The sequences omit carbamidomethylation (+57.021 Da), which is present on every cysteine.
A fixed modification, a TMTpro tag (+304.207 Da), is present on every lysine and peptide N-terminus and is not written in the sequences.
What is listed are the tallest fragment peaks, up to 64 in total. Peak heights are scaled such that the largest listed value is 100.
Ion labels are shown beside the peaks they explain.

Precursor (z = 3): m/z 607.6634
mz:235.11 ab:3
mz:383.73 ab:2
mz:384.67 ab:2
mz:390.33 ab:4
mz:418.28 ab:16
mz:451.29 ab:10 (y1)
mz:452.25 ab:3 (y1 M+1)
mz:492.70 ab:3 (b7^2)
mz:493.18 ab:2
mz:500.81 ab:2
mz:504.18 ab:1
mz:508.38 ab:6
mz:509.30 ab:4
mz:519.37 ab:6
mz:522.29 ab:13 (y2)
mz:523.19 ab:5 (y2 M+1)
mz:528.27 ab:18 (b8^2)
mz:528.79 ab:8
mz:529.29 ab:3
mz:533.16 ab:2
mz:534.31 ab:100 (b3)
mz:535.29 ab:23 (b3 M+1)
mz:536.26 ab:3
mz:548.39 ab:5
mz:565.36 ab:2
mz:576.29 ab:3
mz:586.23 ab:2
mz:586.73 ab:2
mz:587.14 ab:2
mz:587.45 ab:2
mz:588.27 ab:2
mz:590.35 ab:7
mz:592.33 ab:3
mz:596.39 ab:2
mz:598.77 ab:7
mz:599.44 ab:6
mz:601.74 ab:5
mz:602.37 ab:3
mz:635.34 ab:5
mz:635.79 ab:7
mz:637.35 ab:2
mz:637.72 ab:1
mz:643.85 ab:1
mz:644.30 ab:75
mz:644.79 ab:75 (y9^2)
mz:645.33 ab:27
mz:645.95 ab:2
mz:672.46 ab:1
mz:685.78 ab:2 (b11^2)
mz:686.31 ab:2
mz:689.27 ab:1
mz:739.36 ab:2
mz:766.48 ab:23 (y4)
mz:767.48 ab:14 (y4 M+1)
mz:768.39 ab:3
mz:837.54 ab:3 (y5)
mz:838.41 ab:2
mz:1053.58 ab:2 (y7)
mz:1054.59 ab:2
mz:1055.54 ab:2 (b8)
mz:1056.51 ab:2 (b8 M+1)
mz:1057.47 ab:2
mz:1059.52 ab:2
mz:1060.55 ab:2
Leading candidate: GGDPHSEAPFAK
Match confidence: 99%
Modified residues: only the fixed ones | Chemical formula: C69[13C]14H127N17[15N]4O24 | Explained intensity: 54%

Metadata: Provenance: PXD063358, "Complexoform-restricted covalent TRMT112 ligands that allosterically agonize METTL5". The specimen is from Homo sapiens. Sample conditions: strain: Ramos; material: cells; extract: streptavidin enrichment of probe-labelled proteins (protein-directed ABPP); method: TMT multiplex, MS3, Orbitrap; multiplexed conditions: DMSO or competitors FWG-1A, FWG-1B, FWG-2A, FWG-2B (50 µM, 3 h) followed by alkyne probes FWG-3A, FWG-3B, FWG-4A, FWG-4B (10 µM, 1 h); fraction: 06. Cleavage enzyme: trypsin. Tandem mass spectra were obtained by CID. Fragment tolerance: 0.5 m/z.